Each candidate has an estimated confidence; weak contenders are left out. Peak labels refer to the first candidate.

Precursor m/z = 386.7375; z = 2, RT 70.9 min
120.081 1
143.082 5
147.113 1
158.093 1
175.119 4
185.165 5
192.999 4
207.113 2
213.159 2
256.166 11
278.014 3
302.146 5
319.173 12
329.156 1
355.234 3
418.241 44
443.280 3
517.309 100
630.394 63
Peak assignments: 175.119 is y1, 319.173 is y3, 418.241 is y4, 517.309 is y5, 630.394 is y6, 143.082 is b1, 256.166 is b2, 355.234 is b3, 158.093 is y1-NH3, 302.146 is y3-NH3, 185.165 is internal IV-CO, 213.159 is internal IV
Putative peptide: (carb)-VIVVGSR (0.85); else other (0.15)
Modified residues: carbamylation on the N-terminus
Protein match: Quinone oxidoreductase (CRYZ, Q08257)
Position in protein: 243-249
Organism: Homo sapiens
Measured neutral mass: 771.460 Da
Residues the ladder does not order: G5-S6

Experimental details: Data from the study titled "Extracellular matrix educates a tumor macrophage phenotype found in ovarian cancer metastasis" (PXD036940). Derived from Homo sapiens. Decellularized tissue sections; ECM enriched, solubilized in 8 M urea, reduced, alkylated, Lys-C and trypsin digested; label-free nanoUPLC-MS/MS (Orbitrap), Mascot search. The sample: clinical group: ovarian cancer metastasis; extract: ECM enrichment, urea solubilization, trypsin digest. enzyme=trypsin. The mass spectrometer used for acquisition was Q Exactive.